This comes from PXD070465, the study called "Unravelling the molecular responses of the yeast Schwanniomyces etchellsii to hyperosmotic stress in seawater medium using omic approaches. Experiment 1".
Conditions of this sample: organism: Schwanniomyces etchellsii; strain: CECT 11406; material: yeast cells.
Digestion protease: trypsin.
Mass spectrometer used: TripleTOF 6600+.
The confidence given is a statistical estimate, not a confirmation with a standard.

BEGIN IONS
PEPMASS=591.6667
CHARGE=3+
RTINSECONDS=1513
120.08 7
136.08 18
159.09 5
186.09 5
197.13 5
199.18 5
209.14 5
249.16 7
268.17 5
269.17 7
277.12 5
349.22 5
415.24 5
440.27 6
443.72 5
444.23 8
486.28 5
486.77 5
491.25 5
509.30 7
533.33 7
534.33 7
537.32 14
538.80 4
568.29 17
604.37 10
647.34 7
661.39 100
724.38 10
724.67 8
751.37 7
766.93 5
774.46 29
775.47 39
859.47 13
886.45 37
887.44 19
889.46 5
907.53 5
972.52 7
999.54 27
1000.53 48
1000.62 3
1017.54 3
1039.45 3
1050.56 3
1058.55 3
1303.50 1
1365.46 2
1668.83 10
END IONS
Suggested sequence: GVLHTTGGYLLGAALTTK
Conf.: good, 90%
PTMs: none
Molecular formula: C80H133N21O24
Precursor mass error: -2.8 ppm
Bond coverage: 5 of 17
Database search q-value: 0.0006
Fragment ions: imm(Y) = 136.08, b9 2+ = 443.72, y5 = 533.33, y6 = 604.37, y7 = 661.39, b9 = 886.45, b10 = 999.54